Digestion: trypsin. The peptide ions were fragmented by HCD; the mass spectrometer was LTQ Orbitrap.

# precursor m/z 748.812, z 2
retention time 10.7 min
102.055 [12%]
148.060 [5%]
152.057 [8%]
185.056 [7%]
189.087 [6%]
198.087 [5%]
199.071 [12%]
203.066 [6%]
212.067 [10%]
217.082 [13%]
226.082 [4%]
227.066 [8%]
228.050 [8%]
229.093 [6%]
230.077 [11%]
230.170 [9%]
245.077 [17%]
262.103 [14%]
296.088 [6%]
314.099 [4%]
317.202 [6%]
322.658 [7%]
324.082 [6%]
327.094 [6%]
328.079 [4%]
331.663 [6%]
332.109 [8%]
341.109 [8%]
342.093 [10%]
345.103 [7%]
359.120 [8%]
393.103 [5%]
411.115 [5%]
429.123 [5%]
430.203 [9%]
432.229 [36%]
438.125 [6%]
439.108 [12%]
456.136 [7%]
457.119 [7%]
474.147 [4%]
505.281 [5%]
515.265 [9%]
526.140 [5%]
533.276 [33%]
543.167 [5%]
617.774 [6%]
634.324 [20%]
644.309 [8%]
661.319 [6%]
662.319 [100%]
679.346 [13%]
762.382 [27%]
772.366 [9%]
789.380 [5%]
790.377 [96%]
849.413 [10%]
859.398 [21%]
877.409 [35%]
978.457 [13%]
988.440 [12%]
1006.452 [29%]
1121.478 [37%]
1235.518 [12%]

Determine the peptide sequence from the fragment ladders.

The precursor m/z of 748.812 at charge 2+ translates to a neutral mass of 1495.609 Da.

The b-ion series, read from the N-terminus, with a start of 1.007 (one proton):
b1 317.202: +316.195 = S with the terminal +229.16
b2 432.229: +115.027 = D
b3 533.276: +101.047 = T
b4 662.319: +129.043 = E
b5 790.377: +128.058 = Q
b6 877.409: +87.032 = S
b7 1006.452: +129.043 = E
b8 1121.478: +115.026 = D
b9 1235.518: +114.040 = N
MH+ - H2O - last b ion: 243.09 = tentatively D + Q, or E + N, or G + W, order unknown

These steps get as far as [+229.1629]-SDTEQSEDN(243.09 Da), leaving the gaps open.

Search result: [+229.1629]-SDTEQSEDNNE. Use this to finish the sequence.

243.09 Da is NE, whose residues add up to 243.086.
Peptide mass: 1495.611 Da (calculated).

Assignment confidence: almost certain, 99%
Peak annotations:
  102.06 E immonium
  148.06 y1
  189.09 internal DT-28
  199.07 internal DT-18
  217.08 internal DT
  229.09 internal NN
  230.08 internal DN
  230.17 whole tag
  245.08 y2-17
  262.10 y2
  314.10 internal SED-18
  317.20 b1
  332.11 internal SED
  359.12 y3-17
  432.23 b2
  474.15 y4-17
  505.28 a3
  515.27 b3-18
  533.28 b3
  634.32 a4
  644.31 b4-18
  662.32 b4
  762.38 a5
  772.37 b5-18
  790.38 b5
  849.41 a6
  859.40 b6-18
  877.41 b6
  978.46 a7
  988.44 b7-18
  1006.45 b7
  1121.48 b8
  1235.52 b9